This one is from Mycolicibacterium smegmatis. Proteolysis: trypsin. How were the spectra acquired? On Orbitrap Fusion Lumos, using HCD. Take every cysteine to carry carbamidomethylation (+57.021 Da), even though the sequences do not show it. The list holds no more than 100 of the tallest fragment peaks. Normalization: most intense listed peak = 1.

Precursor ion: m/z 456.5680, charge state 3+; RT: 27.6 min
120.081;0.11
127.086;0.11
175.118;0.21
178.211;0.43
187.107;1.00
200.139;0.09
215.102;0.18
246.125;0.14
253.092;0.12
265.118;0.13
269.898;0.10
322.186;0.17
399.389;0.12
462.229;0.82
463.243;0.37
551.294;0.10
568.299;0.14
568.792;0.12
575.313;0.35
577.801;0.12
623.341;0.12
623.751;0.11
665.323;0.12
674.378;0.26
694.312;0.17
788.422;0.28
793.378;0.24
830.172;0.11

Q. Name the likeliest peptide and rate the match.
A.
1) DVLDHNVIASER | very strong, 99%

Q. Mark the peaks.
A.
ion	m/z
a2	187.107
y4	462.229
y8 2+	463.243
y5	575.313
y7	788.422
y6	674.378
b7	793.378
y1	175.118
b2	215.102
b6	694.312
y10-H2O 2+	568.299
internal DH	253.092
y10-NH3 2+	568.792

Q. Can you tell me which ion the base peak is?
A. The peak at m/z 187.107 belongs to a2, i.e. the first 2 residues (DV), charge 1+, minus CO.